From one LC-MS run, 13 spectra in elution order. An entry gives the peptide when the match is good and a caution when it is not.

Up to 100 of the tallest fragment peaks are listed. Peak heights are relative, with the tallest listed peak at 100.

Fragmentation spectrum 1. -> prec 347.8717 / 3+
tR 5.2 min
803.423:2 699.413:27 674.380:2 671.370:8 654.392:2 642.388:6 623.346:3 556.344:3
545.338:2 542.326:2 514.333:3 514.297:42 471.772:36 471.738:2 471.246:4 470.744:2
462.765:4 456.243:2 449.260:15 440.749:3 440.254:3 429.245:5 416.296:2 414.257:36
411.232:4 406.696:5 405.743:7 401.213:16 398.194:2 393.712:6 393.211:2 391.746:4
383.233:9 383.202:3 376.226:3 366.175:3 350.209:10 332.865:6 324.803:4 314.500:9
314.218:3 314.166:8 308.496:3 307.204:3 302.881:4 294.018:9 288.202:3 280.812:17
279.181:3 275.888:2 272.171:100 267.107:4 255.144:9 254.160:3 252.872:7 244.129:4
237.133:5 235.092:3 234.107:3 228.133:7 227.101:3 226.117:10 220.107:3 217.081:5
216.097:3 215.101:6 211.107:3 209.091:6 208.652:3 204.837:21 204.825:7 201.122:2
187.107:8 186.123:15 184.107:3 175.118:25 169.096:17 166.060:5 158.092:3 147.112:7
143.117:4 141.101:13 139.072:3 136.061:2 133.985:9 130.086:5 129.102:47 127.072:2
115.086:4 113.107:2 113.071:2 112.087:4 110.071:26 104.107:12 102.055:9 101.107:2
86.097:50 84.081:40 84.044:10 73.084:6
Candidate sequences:
* VDKK[+57.0215]IEPR - 70%
* anything else - 30%
Fragment assignments:
immonium E-H2O 84.04
immonium K-NH3 84.08
immonium L/I 86.10
immonium K 101.11
immonium E 102.06
immonium R-NH3 112.09
y1-NH3+ 158.09
y1+ 175.12
a2+ 187.11
EP-H2O internal 209.09
b2+ 215.10
EP internal 227.10
DK internal 244.13
y2-H2O+ 254.16
y2-NH3+ 255.14
y2+ 272.17
KK[+57.0215] internal 314.22
y5++ 350.21
y3-H2O+ 383.20
y3+ 401.21
y6-NH3++ 405.74
y6++ 414.26
DKK[+57.0215] internal 429.25
y7-H2O++ 462.77
y7++ 471.77
y4+ 514.30
DKK[+57.0215]I internal 542.33
KK[+57.0215]IE internal 556.34
y5+ 699.41

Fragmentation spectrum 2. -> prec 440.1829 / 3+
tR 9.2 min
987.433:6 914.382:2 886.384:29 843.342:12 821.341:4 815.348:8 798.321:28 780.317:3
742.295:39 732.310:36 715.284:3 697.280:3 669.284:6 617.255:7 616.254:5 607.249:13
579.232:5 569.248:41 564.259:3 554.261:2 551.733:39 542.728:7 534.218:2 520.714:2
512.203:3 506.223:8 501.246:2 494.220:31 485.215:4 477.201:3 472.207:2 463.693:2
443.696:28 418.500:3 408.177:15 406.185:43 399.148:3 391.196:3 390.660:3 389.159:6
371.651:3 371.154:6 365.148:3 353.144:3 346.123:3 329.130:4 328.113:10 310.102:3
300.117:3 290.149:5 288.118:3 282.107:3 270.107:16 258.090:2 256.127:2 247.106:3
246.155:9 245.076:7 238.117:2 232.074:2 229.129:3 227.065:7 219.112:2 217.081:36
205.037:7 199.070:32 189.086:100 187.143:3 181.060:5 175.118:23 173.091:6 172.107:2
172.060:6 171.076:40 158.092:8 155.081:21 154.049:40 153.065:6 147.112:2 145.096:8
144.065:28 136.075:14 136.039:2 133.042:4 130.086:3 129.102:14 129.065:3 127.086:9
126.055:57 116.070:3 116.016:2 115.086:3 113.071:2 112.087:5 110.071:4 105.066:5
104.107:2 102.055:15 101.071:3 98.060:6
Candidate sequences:
* SEDTAT[-18.0106]YYC[+57.0215]AR - 90%
Chemical formula: C55H79N15O21S | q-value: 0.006 | Stretches of unproven order: none
Fragment assignments:
immonium E 102.06
immonium R-NH3 112.09
AT[-18.0106]-CO internal 127.09
immonium C(cam) 133.04
immonium Y 136.08
TA-CO internal 145.10
AT[-18.0106] internal 155.08
y1-NH3+ 158.09
TA internal 173.09
y1+ 175.12
a2+ 189.09
b2-H2O+ 199.07
b2+ 217.08
T[-18.0106]Y-CO internal 219.11
ED-H2O internal 227.07
y2-NH3+ 229.13
C[+57.0215]A internal 232.07
TAT[-18.0106]-H2O internal 238.12
ED internal 245.08
y2+ 246.16
T[-18.0106]Y internal 247.11
TAT[-18.0106] internal 256.13
DTA-H2O internal 270.11
DTA internal 288.12
EDT-H2O internal 328.11
EDT internal 346.12
DTAT[-18.0106] internal 371.15
y3-NH3+ 389.16
y3+ 406.19
y6++ 408.18
y7++ 443.70
y8-H2O++ 485.22
y8++ 494.22
y9-H2O++ 542.73
y9++ 551.73
y4+ 569.25
y10-H2O++ 607.25
y10++ 616.25
y5-NH3+ 715.28
y5+ 732.31
y6-NH3+ 798.32
y6+ 815.35
y7+ 886.38
y8+ 987.43

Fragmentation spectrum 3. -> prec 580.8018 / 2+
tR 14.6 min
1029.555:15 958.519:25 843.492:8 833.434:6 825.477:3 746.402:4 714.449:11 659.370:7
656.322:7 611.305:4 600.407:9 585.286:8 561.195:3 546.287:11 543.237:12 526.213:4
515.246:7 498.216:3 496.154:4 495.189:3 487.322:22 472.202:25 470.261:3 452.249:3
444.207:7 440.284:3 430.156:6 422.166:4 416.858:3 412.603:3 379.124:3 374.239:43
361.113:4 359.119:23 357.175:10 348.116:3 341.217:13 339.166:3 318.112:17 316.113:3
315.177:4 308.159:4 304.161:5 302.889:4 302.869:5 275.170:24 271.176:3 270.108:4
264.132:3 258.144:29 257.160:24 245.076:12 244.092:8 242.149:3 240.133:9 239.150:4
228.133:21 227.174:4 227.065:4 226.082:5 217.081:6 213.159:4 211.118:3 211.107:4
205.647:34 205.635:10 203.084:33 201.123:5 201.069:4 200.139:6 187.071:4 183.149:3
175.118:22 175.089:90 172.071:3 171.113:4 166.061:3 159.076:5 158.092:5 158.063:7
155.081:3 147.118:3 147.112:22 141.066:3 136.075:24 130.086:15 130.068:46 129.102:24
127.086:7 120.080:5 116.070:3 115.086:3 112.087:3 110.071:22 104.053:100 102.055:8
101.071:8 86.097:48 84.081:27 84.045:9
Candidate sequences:
* MADENIIVQK - 99%
Chemical formula: C49H85N13O17S | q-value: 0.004 | Stretches of unproven order: none
Fragment assignments:
immonium E-H2O 84.05
immonium K-NH3 84.08
immonium L/I 86.10
immonium Q 101.07
immonium E 102.06
immonium M 104.05
y1-H2O+ 129.10
y1-NH3+ 130.09
y1+ 147.11
AD-CO internal 159.08
a2+ 175.09
AD internal 187.07
NI-CO internal 200.14
b2+ 203.08
IV internal 213.16
DE-CO internal 217.08
EN-H2O internal 226.08
DE-H2O internal 227.07
II internal 227.17
NI internal 228.13
EN internal 244.09
DE internal 245.08
y2-H2O+ 257.16
y2-NH3+ 258.14
y2+ 275.17
ADE internal 316.11
b3+ 318.11
ENI-H2O internal 339.17
NII internal 341.22
ENI internal 357.18
DEN internal 359.12
y3+ 374.24
ADEN internal 430.16
NIIV internal 440.28
ENII internal 470.26
DENI internal 472.20
y4+ 487.32
b5+ 561.20
y5+ 600.41
y6+ 714.45
y7-H2O+ 825.48
y7+ 843.49
y8+ 958.52
y9+ 1029.56

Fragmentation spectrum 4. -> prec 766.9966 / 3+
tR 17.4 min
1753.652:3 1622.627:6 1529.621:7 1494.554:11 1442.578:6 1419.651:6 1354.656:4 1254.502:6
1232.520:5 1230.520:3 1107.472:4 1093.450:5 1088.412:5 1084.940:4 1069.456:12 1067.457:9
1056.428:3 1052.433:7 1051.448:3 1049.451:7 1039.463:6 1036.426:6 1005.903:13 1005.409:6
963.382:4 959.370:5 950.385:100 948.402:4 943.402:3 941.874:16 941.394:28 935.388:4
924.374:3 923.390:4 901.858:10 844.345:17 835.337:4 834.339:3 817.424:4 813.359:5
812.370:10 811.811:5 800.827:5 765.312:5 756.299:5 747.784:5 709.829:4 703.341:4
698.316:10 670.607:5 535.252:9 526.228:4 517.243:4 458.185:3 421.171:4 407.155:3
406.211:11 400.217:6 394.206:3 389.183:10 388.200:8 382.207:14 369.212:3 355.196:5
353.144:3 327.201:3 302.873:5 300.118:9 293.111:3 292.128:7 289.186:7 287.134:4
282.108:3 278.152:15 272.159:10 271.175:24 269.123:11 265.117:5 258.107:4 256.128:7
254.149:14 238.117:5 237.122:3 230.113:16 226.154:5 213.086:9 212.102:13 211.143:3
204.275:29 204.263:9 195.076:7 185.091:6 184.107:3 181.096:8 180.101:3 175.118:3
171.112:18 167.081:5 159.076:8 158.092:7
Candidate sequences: no peptide assigned

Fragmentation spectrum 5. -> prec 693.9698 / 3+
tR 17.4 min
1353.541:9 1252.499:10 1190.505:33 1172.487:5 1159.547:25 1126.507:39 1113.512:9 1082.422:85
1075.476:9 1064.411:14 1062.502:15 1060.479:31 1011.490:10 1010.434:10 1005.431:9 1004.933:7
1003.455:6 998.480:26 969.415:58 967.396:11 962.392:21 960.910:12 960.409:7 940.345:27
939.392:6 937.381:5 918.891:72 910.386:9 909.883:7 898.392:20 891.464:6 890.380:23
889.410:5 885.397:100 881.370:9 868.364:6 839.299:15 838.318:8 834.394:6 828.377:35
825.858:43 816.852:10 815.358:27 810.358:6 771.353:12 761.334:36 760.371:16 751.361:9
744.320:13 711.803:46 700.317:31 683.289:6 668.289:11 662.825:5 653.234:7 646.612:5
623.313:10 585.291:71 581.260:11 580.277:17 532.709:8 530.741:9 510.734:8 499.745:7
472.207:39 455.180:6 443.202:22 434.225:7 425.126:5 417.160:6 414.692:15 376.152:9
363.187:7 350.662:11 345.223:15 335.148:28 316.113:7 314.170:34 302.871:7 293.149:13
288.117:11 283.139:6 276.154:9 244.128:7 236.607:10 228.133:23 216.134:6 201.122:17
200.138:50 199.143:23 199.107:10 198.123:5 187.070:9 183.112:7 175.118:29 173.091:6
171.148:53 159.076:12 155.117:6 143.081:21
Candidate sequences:
* AATGEEVSAEDLGGADLHC[+57.0215]R plus a sodium ion in place of a proton (+21.982 Da), site not determined - 90%
Fragment assignments:
b2+ 143.08
TG internal 159.08
AT internal 173.09
y1+ 175.12
GE internal 187.07
a3+ 216.13
LGG internal 228.13
y3++ 236.61
b3+ 244.13
b4-H2O+ 283.14
TGE internal 288.12
y4++ 293.15
GEE internal 316.11
y2+ 335.15
y5++ 350.66
y7++ 414.69
TGEE internal 417.16
SAE[+21.9819]D internal 425.13
y8++ 443.20
y3-NH3+ 455.18
y3+ 472.21
y9++ 499.75
y4+ 585.29
y18+++ 646.61
y12++ 668.29
y5-NH3+ 683.29
y5+ 700.32
y13++ 711.80
y14++ 761.33
y6+ 771.35
y7-H2O+ 810.36
y15-H2O++ 816.85
y15++ 825.86
y7+ 828.38
y8-NH3+ 868.36
y16-H2O++ 881.37
y8+ 885.40
y16++ 890.38
y17-H2O++ 909.88
y17-NH3++ 910.39
y17++ 918.89
y18-H2O++ 960.41
y18-NH3++ 960.91
b10+ 967.40
y18++ 969.42
y9+ 998.48
y19++ 1004.93
y19++ M+1 1005.43
b11-H2O+ 1064.41
b11+ 1082.42
y10+ 1113.51

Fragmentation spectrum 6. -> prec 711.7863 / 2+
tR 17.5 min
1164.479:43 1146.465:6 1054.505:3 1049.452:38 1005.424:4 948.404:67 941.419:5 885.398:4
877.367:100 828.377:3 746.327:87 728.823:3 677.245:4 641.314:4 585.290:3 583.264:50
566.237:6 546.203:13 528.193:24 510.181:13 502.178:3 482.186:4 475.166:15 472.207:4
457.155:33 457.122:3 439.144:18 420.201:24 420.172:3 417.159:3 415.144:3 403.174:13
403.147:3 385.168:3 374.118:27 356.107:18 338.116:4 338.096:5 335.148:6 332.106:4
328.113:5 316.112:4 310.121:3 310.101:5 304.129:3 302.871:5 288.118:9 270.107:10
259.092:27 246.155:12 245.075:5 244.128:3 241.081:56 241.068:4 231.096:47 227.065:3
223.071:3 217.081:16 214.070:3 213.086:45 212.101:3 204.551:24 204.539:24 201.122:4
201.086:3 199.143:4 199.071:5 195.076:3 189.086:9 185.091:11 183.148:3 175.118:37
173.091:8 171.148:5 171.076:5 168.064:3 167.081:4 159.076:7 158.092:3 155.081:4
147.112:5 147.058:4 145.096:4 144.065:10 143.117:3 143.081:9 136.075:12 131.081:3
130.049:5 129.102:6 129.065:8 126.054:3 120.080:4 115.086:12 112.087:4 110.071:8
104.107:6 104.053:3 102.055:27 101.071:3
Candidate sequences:
* [+42.0106]-SEDTAMYFC[+57.0215]TR - 85%
* anything else - 15%
Chemical formula: C59H87N15O22S2 | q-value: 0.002 | Stretches of unproven order: F8-T10
Fragment assignments:
a1+ 102.06
immonium M 104.05
immonium R-NH3 112.09
immonium F 120.08
b1+ 130.05
immonium Y 136.08
TA-CO internal 145.10
TA-H2O internal 155.08
y1-NH3+ 158.09
TA internal 173.09
y1+ 175.12
DT-CO internal 189.09
DT-H2O internal 199.07
DT internal 217.08
ED-H2O internal 227.07
a2+ 231.10
b2-H2O+ 241.08
ED internal 245.08
b2+ 259.09
DTA-H2O internal 270.11
DTA internal 288.12
b3-H2O+ 356.11
b3+ 374.12
EDTA internal 417.16
b4-H2O+ 457.16
b4+ 475.17
b5-H2O+ 528.19
b5+ 546.20
y4-NH3+ 566.24
y4+ 583.26
b6+ 677.25
y5+ 746.33
y6+ 877.37
y7+ 948.40
y8+ 1049.45
y9-H2O+ 1146.47
y9+ 1164.48

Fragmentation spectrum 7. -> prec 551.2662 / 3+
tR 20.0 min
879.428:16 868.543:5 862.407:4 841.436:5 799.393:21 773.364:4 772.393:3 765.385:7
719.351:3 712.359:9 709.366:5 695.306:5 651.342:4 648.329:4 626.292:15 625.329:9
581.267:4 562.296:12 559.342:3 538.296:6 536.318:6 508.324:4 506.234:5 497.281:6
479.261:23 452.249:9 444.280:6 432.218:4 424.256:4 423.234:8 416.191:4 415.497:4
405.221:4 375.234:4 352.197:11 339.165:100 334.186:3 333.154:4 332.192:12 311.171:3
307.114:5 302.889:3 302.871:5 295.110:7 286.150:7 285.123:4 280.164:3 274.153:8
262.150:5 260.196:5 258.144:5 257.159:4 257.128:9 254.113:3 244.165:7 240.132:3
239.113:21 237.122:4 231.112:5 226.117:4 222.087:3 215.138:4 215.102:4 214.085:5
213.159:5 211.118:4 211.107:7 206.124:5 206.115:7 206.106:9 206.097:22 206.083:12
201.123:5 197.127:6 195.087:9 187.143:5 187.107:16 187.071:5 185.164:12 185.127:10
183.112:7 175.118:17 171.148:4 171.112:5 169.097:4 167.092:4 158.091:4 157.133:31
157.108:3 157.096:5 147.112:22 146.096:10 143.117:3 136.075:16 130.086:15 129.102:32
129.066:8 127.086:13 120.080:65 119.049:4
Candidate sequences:
* AITHLN[+0.9840]NNFM[+15.9949]FGQK - 85%
* AITHLNN[+0.9840]NFM[+15.9949]FGQK - 10%
Chemical formula: C73H110N20O22S | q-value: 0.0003 | Stretches of unproven order: A1-I2, T3-H4, G12-Q13
Fragment assignments for the first candidate:
immonium F 120.08
y1-H2O+ 129.10
y1-NH3+ 130.09
y1+ 147.11
a2+ 157.13
b2+ 185.13
y4++ 240.13
y2-H2O+ 257.16
y2-NH3+ 258.14
y3+ 332.19
FGQ internal 333.15
ITH-H2O internal 334.19
ITH internal 352.20
b4-H2O+ 405.22
b4+ 423.23
y4+ 479.26
a5+ 508.32
b5+ 536.32
y5-CH4SO+ 562.30
y5+ 626.29
b6+ 651.34
y6-CH4SO+ 709.37
b7+ 765.39
y6+ 773.36
b8-NH3+ 862.41
b8+ 879.43

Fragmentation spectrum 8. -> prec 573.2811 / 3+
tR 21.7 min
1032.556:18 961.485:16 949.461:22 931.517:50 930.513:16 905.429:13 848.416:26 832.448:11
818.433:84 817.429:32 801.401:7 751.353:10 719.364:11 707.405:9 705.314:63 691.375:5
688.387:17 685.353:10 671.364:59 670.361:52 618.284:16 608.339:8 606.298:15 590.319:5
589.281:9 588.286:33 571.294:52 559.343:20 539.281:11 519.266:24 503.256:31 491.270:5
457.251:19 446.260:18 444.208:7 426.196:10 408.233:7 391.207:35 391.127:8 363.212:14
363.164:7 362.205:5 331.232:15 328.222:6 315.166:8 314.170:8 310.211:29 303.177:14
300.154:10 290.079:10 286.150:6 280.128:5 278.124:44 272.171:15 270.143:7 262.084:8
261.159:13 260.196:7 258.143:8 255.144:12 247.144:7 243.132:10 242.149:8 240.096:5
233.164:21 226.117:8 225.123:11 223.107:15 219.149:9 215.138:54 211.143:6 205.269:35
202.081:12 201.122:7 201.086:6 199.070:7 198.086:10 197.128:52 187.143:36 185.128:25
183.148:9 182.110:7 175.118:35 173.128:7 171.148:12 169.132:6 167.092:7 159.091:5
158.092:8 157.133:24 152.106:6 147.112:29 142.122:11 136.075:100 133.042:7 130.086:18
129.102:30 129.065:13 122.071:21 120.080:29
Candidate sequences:
* Q[+0.9840]ISNLQQSISDAEQR - 55%
* QISN[+0.9840]LQQSISDAEQR - 40%
* QISNLQ[+0.9840]QSISDAEQR - 5%
Fragment assignments for the first candidate:
y1-NH3+ 158.09
y1+ 175.12
a2+ 215.14
b2-H2O+ 225.12
b2+ 243.13
y2-NH3+ 286.15
y2+ 303.18
b4-H2O+ 426.20
b4+ 444.21
y4+ 503.26
b5-H2O+ 539.28
y5+ 618.28
b6+ 685.35
y6+ 705.31
y8+ 905.43

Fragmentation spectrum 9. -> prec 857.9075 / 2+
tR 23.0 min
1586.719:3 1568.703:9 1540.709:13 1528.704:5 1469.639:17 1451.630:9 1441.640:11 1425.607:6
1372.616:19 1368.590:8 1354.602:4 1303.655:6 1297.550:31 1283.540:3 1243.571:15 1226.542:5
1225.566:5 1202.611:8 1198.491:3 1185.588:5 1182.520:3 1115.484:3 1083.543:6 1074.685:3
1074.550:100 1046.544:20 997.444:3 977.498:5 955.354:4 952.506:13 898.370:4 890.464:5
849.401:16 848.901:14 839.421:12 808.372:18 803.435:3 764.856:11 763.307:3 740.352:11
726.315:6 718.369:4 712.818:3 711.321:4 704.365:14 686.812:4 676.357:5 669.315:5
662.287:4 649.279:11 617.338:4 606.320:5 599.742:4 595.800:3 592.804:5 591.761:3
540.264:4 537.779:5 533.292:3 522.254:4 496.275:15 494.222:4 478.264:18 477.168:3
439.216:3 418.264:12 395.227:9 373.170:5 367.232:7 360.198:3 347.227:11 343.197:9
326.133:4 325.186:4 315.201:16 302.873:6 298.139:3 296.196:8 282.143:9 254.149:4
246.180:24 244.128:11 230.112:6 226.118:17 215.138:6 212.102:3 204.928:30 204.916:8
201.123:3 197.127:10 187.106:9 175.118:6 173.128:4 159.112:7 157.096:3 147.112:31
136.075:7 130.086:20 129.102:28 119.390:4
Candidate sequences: unassigned

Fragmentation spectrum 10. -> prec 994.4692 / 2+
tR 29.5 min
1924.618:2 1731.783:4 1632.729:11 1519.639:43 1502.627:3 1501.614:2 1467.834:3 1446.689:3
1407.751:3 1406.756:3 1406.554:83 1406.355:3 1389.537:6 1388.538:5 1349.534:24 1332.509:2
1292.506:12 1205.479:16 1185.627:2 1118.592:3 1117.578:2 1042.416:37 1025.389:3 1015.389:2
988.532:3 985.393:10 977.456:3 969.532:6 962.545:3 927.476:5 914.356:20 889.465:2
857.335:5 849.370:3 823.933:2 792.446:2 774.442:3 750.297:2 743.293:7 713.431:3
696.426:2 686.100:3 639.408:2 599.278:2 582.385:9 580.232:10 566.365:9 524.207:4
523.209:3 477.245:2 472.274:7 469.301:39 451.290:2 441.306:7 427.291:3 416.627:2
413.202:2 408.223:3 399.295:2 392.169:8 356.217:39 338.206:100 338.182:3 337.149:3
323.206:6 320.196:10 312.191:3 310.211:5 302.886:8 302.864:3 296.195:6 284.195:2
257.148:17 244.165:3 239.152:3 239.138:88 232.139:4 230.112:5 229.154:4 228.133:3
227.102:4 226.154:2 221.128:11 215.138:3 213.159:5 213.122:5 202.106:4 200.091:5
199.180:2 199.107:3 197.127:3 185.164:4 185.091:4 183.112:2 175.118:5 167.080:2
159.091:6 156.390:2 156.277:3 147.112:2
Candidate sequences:
* [+42.0106]-ITVIIGGSYGAGNYGMC[+57.0215]GR - 90%
Chemical formula: C85H134N24O27S2 | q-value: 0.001 | Stretches of unproven order: I1-T2
Fragment assignments:
y1+ 175.12
VI-CO internal 185.16
VI internal 213.16
IGG internal 228.13
a2+ 229.15
y2+ 232.14
b2-H2O+ 239.14
b2+ 257.15
IIG internal 284.20
b3-H2O+ 338.21
b3+ 356.22
y3+ 392.17
TVII internal 427.29
a4+ 441.31
b4-H2O+ 451.29
b4+ 469.30
y4+ 523.21
y5+ 580.23
b5+ 582.39
b6+ 639.41
b7+ 696.43
y6+ 743.29
y7+ 857.34
y8+ 914.36
y9+ 985.39
y10-NH3+ 1025.39
y10+ 1042.42
y11+ 1205.48
y12+ 1292.51
y13-NH3+ 1332.51
y13+ 1349.53
y14-H2O+ 1388.54
y14-NH3+ 1389.54
y14+ 1406.55
y15-H2O+ 1501.61
y15-H2O+ M+1 1502.63
y15+ 1519.64
y16+ 1632.73
y17+ 1731.78

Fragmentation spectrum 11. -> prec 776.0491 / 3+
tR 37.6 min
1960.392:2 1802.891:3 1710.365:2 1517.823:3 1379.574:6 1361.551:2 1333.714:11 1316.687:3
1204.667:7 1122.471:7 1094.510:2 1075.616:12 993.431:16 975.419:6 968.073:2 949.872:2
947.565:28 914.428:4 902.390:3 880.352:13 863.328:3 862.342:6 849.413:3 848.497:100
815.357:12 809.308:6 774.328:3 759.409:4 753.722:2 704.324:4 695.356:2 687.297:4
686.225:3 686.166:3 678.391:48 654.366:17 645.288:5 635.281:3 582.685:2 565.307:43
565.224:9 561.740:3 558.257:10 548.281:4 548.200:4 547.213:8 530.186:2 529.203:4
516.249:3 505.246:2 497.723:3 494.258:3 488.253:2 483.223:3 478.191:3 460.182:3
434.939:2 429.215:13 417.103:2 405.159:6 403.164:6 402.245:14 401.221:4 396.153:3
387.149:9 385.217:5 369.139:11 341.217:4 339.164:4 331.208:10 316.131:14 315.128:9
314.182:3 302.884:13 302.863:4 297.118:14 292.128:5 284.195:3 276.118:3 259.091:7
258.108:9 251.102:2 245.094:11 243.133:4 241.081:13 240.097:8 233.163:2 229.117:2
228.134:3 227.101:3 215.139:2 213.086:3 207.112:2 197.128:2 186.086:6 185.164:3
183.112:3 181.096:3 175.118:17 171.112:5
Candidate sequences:
* QGQ[+0.9840]YSPM[+15.9949]AIEEQVAVIYAGVR - 75%
* Q[+0.9840]GQYSPM[+15.9949]AIEEQVAVIYAGVR - 20%
Fragment assignments for the first candidate:
VA internal 171.11
y1+ 175.12
b2+ 186.09
IE-CO internal 215.14
QV internal 228.13
EQ-H2O internal 240.10
EE-H2O internal 241.08
IE internal 243.13
PM[+15.9949] internal 245.09
YS internal 251.10
EQ internal 258.11
EE internal 259.09
AVI internal 284.20
YAG internal 292.13
b3-H2O+ 297.12
y3-NH3+ 314.18
b3+ 315.13
PM[+15.9949]A internal 316.13
y3+ 331.21
EEQ-H2O internal 369.14
y4-NH3+ 385.22
EEQ internal 387.15
y4+ 402.25
SPM[+15.9949]A internal 403.16
PM[+15.9949]AI internal 429.22
b4-H2O+ 460.18
b4+ 478.19
b5-H2O+ 547.21
b5-NH3+ 548.20
y5-NH3+ 548.28
PM[+15.9949]AIE internal 558.26
b5+ 565.22
y5+ 565.31
y6+ 678.39
PM[+15.9949]AIEE internal 687.30
y14++ 759.41
b7+ 809.31
y8+ 848.50
b8-H2O+ 862.34
b8-NH3+ 863.33
b8+ 880.35
y9+ 947.57
b9-H2O+ 975.42
b9+ 993.43
y10+ 1075.62
b10+ 1122.47
y11+ 1204.67
y12-NH3+ 1316.69
y12+ 1333.71
b12-H2O+ 1361.55
b12+ 1379.57
y14+ 1517.82

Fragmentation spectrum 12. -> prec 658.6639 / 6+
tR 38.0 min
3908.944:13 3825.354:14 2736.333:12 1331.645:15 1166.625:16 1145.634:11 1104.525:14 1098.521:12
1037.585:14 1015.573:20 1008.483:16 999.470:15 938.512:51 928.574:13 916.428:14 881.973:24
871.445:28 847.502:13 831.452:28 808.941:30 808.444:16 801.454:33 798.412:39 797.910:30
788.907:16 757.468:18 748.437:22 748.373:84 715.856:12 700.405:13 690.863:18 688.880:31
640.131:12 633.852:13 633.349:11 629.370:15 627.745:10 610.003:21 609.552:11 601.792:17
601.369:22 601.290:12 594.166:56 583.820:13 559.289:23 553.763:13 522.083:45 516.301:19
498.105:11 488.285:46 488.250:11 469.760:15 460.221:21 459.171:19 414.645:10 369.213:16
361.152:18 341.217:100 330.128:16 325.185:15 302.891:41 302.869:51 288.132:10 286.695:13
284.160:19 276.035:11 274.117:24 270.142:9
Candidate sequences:
* VTC[+57.0215]VVVDISKDDPEVQFSWFVDDVEVHTAQTKPR picked at isotope +1 - 90%
Chemical formula: C175H269N45O57S | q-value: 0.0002 | Stretches of unproven order: V1-C3, V6-D12, P13-W19, Q30-R34
Fragment assignments:
VDD internal 330.13
b3+ 361.15
DDVE internal 459.17
b4+ 460.22
y8++ 469.76
b5+ 559.29
y10++ 583.82
y5+ 629.37
y11++ 633.35
y11++ M+1 633.85
y12++ 690.86
y6+ 700.41
y13++ 748.37
y14-H2O++ 788.91
y14++ 797.91
y14++ M+1 798.41
y7+ 801.45
y15++ 871.45
y8+ 938.51
y9+ 1037.59
y10+ 1166.63
b12+ 1331.65

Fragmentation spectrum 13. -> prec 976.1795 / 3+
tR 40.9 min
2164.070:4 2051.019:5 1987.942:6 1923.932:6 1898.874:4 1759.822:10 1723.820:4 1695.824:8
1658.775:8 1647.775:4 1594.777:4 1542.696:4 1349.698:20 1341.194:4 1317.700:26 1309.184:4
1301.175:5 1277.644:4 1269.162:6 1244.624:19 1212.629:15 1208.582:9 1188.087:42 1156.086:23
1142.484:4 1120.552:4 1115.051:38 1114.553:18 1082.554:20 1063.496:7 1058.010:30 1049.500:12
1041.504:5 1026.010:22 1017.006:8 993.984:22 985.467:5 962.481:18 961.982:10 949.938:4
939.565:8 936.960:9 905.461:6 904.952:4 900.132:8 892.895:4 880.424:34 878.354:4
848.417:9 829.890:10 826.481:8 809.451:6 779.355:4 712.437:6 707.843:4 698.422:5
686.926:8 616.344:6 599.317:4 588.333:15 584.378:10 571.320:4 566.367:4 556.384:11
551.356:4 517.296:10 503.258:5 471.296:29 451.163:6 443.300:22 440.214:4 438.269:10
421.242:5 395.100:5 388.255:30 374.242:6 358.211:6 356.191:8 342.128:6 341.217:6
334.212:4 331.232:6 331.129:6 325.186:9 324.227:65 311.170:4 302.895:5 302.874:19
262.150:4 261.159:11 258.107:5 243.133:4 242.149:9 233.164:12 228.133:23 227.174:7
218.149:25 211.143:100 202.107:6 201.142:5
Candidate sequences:
* NIPLLFLQNITGFM[+15.9949]VGRDYEAEGIAK picked at isotope +1 - 99%
Chemical formula: C133H209N33O39S | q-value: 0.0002 | Stretches of unproven order: N1-I2, G12-V15, G16-E20, A25-K26
Fragment assignments:
y2+ 218.15
b2+ 228.13
GIA internal 242.15
AEG internal 258.11
IPL internal 324.23
b3+ 325.19
y3+ 331.23
LQN internal 356.19
LLF internal 374.24
y4+ 388.26
b4-NH3+ 421.24
b4+ 438.27
PLLF internal 471.30
FLQN internal 503.26
y5+ 517.30
b5+ 551.36
PLLFL internal 584.38
y6+ 588.33
b6+ 698.42
PLLFLQ internal 712.44
y15++ 829.89
y24+++ 900.13
y17++ 936.96
b8+ 939.57
y18-CH4SO++ 961.98
y18-CH4SO++ M+1 962.48
y18-NH3++ 985.47
y18++ 993.98
y19-CH4SO++ 1026.01
y19-NH3++ 1049.50
y19++ 1058.01
y20-CH4SO++ 1082.55
y20++ 1114.55
y20++ M+1 1115.05
y21-CH4SO++ 1156.09
y21++ 1188.09
y11+ 1208.58
y22-CH4SO++ 1212.63
y22++ 1244.62
y23-CH4SO++ 1269.16
y23++ 1301.18
y24-CH4SO++ 1317.70
y24-NH3++ 1341.19
y24++ 1349.70
y15-CH4SO+ 1594.78
y15+ 1658.78
y16-CH4SO+ 1695.82
y16+ 1759.82
y19-CH4SO+ 2051.02

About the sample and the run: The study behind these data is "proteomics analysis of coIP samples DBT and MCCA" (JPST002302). The material is from Mus musculus. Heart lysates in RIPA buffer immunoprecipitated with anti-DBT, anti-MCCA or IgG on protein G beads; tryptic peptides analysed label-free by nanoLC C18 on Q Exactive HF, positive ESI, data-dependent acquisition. Sample details: genotype: wild type; treatment: anti-MCCA antibody pull-down. Digestion was done with trypsin. How were the ions fragmented? By HCD.